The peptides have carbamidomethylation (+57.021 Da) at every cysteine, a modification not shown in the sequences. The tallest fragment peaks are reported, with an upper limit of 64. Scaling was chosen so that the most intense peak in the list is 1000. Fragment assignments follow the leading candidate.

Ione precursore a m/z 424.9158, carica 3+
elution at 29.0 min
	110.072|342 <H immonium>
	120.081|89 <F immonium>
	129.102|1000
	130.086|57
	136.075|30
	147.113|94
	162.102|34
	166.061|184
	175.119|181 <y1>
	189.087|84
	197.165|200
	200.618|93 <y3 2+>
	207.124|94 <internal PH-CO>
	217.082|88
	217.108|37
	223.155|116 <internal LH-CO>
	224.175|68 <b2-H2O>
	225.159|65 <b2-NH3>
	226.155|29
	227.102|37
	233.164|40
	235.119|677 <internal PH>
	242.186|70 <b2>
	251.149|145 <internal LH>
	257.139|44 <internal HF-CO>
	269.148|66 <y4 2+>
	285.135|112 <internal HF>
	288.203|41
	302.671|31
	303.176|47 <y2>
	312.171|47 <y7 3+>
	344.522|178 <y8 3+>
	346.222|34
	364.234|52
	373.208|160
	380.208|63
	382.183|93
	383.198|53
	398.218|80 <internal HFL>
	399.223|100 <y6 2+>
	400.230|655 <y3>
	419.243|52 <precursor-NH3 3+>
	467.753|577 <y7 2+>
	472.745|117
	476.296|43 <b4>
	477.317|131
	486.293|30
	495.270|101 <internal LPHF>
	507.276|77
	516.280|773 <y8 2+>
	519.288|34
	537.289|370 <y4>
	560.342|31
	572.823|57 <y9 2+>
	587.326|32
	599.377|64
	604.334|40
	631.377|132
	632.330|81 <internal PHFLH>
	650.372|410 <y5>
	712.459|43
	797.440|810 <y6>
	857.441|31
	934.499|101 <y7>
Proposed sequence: KLPHFLHPQR [0.99]
Chemical formula: C60H93N19O12 | Monoisotopic mass: 1271.7251 Da | Precursor mass error: +0.4 ppm | Cleavages seen: 9 of 9 | Species: Homo sapiens | Observed mass: 1271.726 Da | Order not shown by the fragments: none

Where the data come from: Sample: Homo sapiens. Digest: trypsin. Spectra were acquired by HCD fragmentation.